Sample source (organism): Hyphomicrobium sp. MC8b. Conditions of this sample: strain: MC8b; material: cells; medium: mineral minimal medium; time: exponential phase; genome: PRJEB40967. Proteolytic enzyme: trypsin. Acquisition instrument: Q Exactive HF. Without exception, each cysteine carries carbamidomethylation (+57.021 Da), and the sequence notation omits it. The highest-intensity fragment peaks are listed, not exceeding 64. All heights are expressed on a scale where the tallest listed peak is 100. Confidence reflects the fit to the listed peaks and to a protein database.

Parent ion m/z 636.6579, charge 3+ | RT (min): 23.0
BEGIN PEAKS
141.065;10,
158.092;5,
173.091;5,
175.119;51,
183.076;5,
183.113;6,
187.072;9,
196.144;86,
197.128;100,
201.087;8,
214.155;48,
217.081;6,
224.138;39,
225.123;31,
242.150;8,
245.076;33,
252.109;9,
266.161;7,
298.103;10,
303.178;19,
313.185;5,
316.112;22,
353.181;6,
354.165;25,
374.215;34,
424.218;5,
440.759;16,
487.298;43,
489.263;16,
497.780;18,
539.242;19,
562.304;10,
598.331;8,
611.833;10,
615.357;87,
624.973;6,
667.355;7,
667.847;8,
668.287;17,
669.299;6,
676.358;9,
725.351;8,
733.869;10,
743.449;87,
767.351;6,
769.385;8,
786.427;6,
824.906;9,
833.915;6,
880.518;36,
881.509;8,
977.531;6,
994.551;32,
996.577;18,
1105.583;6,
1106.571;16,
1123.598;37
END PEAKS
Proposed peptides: {"QLEADEVENHKQLAQR": "99%"}
Mods: none | Molecular formula: C79H130N26O29 | Theoretical neutral mass: 1906.9497 Da | Error: +1.1 ppm | Matched intensity: 79% | Measured neutral mass: 1906.952 Da | Stretches of unproven order: Q1-L2
Ion assignments:
BEGIN PEAKS
141.065;10 ?,
158.092;5 y(1)-NH3,
173.091;5 int(EA-CO),
175.119;51 y(1),
183.076;5 int(EA-H2O),
183.113;6 ?,
187.072;9 int(AD),
196.144;86 ?,
197.128;100 ?,
201.087;8 int(EA),
214.155;48 a(2),
217.081;6 int(DE-CO),
224.138;39 b(2)-H2O,
225.123;31 b(2)-NH3,
242.150;8 b(2),
245.076;33 int(DE),
252.109;9 int(NH),
266.161;7 int(HK),
298.103;10 int(EAD-H2O),
303.178;19 y(2),
313.185;5 int(QLA),
316.112;22 int(EAD),
353.181;6 b(3)-H2O,
354.165;25 b(3)-NH3,
374.215;34 y(3),
424.218;5 b(4)-H2O,
440.759;16 y(7) 2+,
487.298;43 y(4),
489.263;16 y(8)-NH3 2+,
497.780;18 y(8) 2+,
539.242;19 b(5)-H2O,
562.304;10 y(9) 2+,
598.331;8 y(5)-NH3,
611.833;10 y(10) 2+,
615.357;87 y(5),
624.973;6 ?,
667.355;7 y(11)-H2O 2+,
667.847;8 y(11)-NH3 2+,
668.287;17 b(6)-H2O,
669.299;6 ?,
676.358;9 y(11) 2+,
725.351;8 y(12)-NH3 2+,
733.869;10 y(12) 2+,
743.449;87 y(6),
767.351;6 b(7)-H2O,
769.385;8 y(13) 2+,
786.427;6 ?,
824.906;9 y(14)-H2O 2+,
833.915;6 y(14) 2+,
880.518;36 y(7),
881.509;8 ?,
977.531;6 y(8)-NH3,
994.551;32 y(8),
996.577;18 ?,
1105.583;6 y(9)-H2O,
1106.571;16 y(9)-NH3,
1123.598;37 y(9)
END PEAKS